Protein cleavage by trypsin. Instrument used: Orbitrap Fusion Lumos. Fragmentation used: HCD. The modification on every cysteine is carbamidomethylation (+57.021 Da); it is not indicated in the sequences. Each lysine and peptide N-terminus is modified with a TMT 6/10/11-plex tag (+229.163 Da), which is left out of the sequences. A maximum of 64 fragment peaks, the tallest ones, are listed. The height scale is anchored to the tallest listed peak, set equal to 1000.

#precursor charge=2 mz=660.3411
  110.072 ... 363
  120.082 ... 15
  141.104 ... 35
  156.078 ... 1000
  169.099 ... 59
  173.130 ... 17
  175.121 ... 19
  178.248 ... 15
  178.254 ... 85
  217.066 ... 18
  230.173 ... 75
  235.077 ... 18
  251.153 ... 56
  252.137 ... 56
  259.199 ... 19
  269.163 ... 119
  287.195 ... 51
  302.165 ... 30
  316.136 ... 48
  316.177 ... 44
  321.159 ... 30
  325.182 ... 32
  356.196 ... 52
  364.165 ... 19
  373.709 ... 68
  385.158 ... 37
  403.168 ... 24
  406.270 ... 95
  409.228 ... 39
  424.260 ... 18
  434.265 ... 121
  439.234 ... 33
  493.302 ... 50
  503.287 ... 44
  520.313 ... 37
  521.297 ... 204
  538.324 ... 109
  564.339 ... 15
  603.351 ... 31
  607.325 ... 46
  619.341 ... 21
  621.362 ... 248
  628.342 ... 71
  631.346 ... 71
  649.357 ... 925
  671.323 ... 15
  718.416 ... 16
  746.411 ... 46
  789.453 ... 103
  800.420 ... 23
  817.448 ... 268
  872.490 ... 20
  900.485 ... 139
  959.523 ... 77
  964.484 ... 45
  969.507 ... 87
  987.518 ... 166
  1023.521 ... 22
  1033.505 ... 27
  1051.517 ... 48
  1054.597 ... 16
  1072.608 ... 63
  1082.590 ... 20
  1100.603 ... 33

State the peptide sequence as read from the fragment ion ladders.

Precursor: m/z 660.3411; charge: 2+; neutral mass: 1318.668 Da.

The y ladder begins at 19.018 (water plus a proton) and is read from the C-terminus:
y1 156.078: +137.060 = H
y2 269.163: +113.085 = L/I
y3 356.196: +87.033 = S
y? 671.323: +315.127 = a gap (could be E + W, in either order)
The last y ion falls 648.35 short of MH+, which corresponds to a stretch that the mass alone does not identify

b ladder, starting at 1.007 for a proton, read from the N-terminus:
b1 287.195: +286.188 = G with the terminal +229.16
b2 434.265: +147.070 = F
b3 521.297: +87.032 = S
b4 649.357: +128.060 = Q
b5 746.411: +97.054 = P
b6 817.448: +71.037 = A
b7 964.484: +147.036 = M(+15.99)
b8 1051.517: +87.033 = S
MH+ minus water minus the last b ion: 250.15 = a gap (could be H + L/I, in either order)

Answer: the peptide is GFSQPAM(ox)SLH, with calculated mass 1318.654 Da. The steps do not tell L from I, so the letters chosen there are not shown by the ladders.

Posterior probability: 99%
Fragment annotation: H immonium = 110.072, F immonium = 120.082, int PA-CO = 141.104, y1 = 156.078, int PA = 169.099, int M(ox)S-H2O = 217.066, cleaved tag = 230.173, int M(ox)S = 235.077, y2-H2O = 251.153, a1 = 259.199, y2 = 269.163, b1 = 287.195, int PAM(ox) = 316.136, y3 = 356.196, int PAM(ox)S = 403.168, a2 = 406.270, b2 = 434.265, y4-CH4SO = 439.234, a3 = 493.302, b3-H2O = 503.287, b3 = 521.297, y6-CH4SO = 607.325, a4 = 621.362, precursor-CH4SO^2+ = 628.342, b4-H2O = 631.346, b4 = 649.357, y6 = 671.323, a5 = 718.416, b5 = 746.411, a6 = 789.453, b6-NH3 = 800.420, b6 = 817.448, b7-CH4SO = 900.485, b7 = 964.484, b8-CH4SO = 987.518, a8 = 1023.521, b8-H2O = 1033.505, b8 = 1051.517, b9-CH4SO = 1100.603